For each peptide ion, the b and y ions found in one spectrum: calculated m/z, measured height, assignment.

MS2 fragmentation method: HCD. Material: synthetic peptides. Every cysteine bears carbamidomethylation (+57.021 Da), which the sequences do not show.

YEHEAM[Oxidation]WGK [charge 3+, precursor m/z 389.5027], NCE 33
BEGIN PEAKS
147.1128;96 = y1
204.1343;100 = y2
390.2136;72 = y3
430.1721;37 = b3
437.6974;25 = y7++
537.2490;18 = y4
559.2147;21 = b4
608.2861;16 = y5
630.2518;23 = b5
737.3287;21 = y6
777.2872;5 = b6
END PEAKS

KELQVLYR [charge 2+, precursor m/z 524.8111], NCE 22
BEGIN PEAKS
175.1190;13 = y1
258.1448;11 = b2
338.1823;14 = y2
371.2289;13 = b3
396.2423;2 = y6++
451.2664;22 = y3
499.2875;5 = b4
550.3348;28 = y4
598.3559;9 = b5
678.3933;31 = y5
711.4399;6 = b6
791.4774;80 = y6
874.5033;8 = b7
920.5200;100 = y7
END PEAKS

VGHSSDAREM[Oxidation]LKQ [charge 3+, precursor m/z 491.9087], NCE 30
BEGIN PEAKS
147.0764;91 = y1
157.0972;6 = b2
275.1714;9 = y2
294.1561;31 = b3
381.1881;10 = b4
446.2395;100 = y7++
543.7353;20 = b10++
547.2690;8 = y9++
583.2471;36 = b6
590.7850;54 = y10++
600.2773;16 = b11++
659.3145;12 = y11++
664.3334;21 = y5
687.8251;14 = y12++
END PEAKS

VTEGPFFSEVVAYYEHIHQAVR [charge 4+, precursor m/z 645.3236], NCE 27
BEGIN PEAKS
175.1190;4 = y1
201.1234;22 = b2
345.2245;3 = y3
387.1874;3 = b4
430.7461;5 = y7++
439.2229;4 = y10+++
462.9019;4 = y11+++
473.2831;5 = y4
484.2402;1 = b5
495.2674;5 = y8++
495.9247;7 = y12+++
528.9476;3 = y13+++
576.7991;23 = y9++
600.9724;2 = y15+++
610.3420;11 = y5
631.3086;8 = b6
649.9952;1 = y16+++
658.3307;60 = y10++
693.8493;100 = y11++
723.4260;5 = y6
731.3690;19 = y18+++
743.3835;90 = y12++
750.3761;16 = y19+++
778.3770;8 = b7
792.9177;34 = y13++
827.0729;4 = y21+++
857.4390;16 = y14++
860.4849;5 = y7
865.4091;3 = b8
900.9550;45 = y15++
974.4892;21 = y16++
989.5275;3 = y8
994.4517;18 = b9
1048.0234;5 = y17++
1093.5200;11 = b10
1096.5498;1 = y18++
1125.0605;4 = y19++
1152.5908;3 = y9
1192.5885;1 = b11
1263.6256;1 = b12
END PEAKS

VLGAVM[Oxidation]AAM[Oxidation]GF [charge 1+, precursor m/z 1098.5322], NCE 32
BEGIN PEAKS
166.0863;11 = y1
213.1598;17 = b2
270.1812;48 = b3
341.2183;100 = b4
370.1431;70 = y3
440.2867;37 = b5
441.1802;27 = y4
512.2173;18 = y5
587.3221;31 = b6
658.3593;35 = b7
659.2527;36 = y6
729.3964;33 = b8
876.4318;5 = b9
886.3798;4 = y9
END PEAKS

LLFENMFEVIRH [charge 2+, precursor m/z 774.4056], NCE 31
BEGIN PEAKS
156.0768;83 = y1
227.1754;100 = b2
312.1779;53 = y2
374.2438;19 = b3
425.2619;28 = y3
503.2864;9 = b4
523.2660;10 = y8++
524.3303;38 = y4
587.7873;9 = y9++
617.3293;9 = b5
653.3729;46 = y5
661.3215;57 = y10++
717.8635;15 = y11++
748.3698;8 = b6
800.4413;94 = y6
931.4818;45 = y7
1045.5248;63 = y8
1174.5674;57 = y9
1321.6357;56 = y10
1392.7344;11 = b11
END PEAKS